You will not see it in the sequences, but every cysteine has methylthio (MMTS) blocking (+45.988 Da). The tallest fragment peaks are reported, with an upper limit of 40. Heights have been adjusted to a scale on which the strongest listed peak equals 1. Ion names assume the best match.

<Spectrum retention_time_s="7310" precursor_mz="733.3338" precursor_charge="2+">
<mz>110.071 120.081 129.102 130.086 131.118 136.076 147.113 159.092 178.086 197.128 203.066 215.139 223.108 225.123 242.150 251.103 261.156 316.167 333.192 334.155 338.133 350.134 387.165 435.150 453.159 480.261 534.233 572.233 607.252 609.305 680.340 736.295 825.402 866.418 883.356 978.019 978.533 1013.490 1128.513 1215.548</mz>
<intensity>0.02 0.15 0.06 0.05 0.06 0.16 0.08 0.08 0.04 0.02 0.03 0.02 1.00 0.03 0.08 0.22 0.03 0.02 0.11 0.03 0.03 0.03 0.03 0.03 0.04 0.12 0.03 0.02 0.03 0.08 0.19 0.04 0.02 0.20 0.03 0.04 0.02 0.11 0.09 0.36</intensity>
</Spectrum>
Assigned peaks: 147.113 is y1, 333.192 is y2, 480.261 is y3, 609.305 is y4, 680.340 is y5, 866.418 is y6, 1013.490 is y7, 1128.513 is y8, 1215.548 is y9, 251.103 is b2, 338.133 is b3, 453.159 is b4, 129.102 is y1-H2O, 130.086 is y1-NH3, 316.167 is y2-NH3, 435.150 is b4-H2O, 223.108 is a2, 203.066 is internal SD, 334.155 is internal FW, 350.134 is internal SDF, 387.165 is internal WAE, 534.233 is internal FWAE, 120.081 is F immonium, 136.076 is Y immonium, 159.092 is W immonium
Call: SYSDFWAEFWK 90%
Mods: none; Chemical formula: C73H88N14O19; Share of listed intensity explained: 87%; Cleavages seen: 9 of 10; Source protein: Acetoacetyl-CoA synthetase (Aacs, Q9JMI1); Residues: 57-67; Organism: Rattus norvegicus; Order not fixed by the main ion series: S1-Y2

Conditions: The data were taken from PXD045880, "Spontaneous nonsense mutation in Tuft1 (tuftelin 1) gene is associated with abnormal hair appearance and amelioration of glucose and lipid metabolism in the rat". organism=Rattus norvegicus. Recorded for this sample: strain: BXH6 recombinant inbred; material: liver; genotype: wild type. Enzymatic digestion was performed using trypsin. Acquisition: HCD on Orbitrap Exploris 480.